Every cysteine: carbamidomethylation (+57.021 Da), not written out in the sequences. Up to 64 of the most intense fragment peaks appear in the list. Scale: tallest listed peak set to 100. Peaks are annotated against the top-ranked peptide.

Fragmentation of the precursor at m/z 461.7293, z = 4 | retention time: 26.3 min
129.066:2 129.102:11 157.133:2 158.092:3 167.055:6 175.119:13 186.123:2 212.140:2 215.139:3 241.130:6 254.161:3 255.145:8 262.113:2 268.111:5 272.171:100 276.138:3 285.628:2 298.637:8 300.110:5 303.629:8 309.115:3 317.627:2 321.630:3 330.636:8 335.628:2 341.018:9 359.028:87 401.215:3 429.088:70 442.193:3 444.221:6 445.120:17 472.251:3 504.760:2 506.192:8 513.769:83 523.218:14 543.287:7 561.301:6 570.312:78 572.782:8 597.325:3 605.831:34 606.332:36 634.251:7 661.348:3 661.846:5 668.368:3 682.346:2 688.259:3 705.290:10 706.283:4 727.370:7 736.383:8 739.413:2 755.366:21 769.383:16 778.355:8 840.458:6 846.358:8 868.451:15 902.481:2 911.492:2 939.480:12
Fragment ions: y1 +R = 175.119, y2 +P = 272.171, y3 +E = 401.215, y4 +A = 472.251, y5 +A = 543.287, y7 +PE = 769.383, y9++ +TR = 513.769, y10++ +L = 570.312, y11++ +A = 605.831, y13++ +DQ = 727.370, b2 +M(+15.99)K = 276.138, b4 +DD = 506.192, b5 +Q = 634.251, b5++ = 317.627, b6 +A = 705.290, y1-NH3 = 158.092, y2-H2O = 254.161, y2-NH3 = 255.145, y9-H2O++ = 504.760, y12-NH3++ = 661.348, b2-CH4SO = 212.140, b4-CH4SO = 442.193, b5-NH3++ = 309.115, b6-NH3 = 688.259, b14-NH3++ = 778.355, internal LT = 215.139, y11++ 13C = 606.332, y12-NH3++ 13C = 661.846
Top candidate: M(+15.99)KDDQALTRPEAAEPR
Assignment confidence: 0.99
Close rivals: none
Modifications: oxidation on M1; Elemental formula: C75H126N24O28S; Calculated mass: 1842.8894 Da; Error: -0.7 ppm; Bonds covered: 12 of 15; Stretches of unproven order: M1-K2, T8-R9, P10-E11

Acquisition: The sample analysed here came from Homo sapiens. Precursor fragmentation: HCD.